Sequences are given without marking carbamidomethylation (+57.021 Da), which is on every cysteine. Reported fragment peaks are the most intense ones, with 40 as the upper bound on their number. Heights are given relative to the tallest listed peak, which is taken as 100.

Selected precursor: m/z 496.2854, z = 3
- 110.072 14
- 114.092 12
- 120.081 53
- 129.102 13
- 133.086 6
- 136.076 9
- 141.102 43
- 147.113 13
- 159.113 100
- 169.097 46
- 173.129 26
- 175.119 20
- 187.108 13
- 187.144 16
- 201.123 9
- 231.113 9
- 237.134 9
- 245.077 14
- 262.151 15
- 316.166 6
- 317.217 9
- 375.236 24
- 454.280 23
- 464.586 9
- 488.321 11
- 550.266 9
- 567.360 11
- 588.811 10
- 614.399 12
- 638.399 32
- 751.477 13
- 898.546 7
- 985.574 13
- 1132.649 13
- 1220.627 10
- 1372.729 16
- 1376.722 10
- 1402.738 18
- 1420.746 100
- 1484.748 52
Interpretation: SVPAFSFLAIHVAK 0.99
Formula: C72H111N17O17 | Monoisotopic mass: 1485.8344 Da | Precursor error: -0.0 ppm | Intensity explained: 48% | Source protein: Uncharacterized protein (Tb09.211.2530, Q38DQ3) | Species: Trypanosoma brucei | Residues whose order the peaks leave open: S1-V2, P3-A4, V12-A13
Peaks accounted for: 110.072 immonium H | 120.081 immonium F | 129.102 y1-H2O+ | 147.113 y1+ | 159.113 y3++ | 169.097 b2-H2O+ | 187.108 b2+ | 201.123 y2-NH3+ | 237.134 int HV | 316.166 int PAF | 317.217 y3+ | 454.280 y4+ | 550.266 int PAFSF | 567.360 y5+ | 638.399 y6+ | 751.477 y7+ | 898.546 y8+ | 985.574 y9+ | 1132.649 y10+

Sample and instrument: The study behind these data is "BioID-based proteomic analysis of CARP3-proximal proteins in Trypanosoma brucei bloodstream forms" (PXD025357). The sample under study is from Trypanosoma brucei. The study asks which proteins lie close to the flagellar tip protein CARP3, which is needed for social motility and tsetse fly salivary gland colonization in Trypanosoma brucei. Sample conditions: material: cells; time: bloodstream form. Digestion of the proteins employed trypsin. Recorded on Q Exactive. Processing: isotope clusters collapsed and converted to charge 1; other peaks left as measured.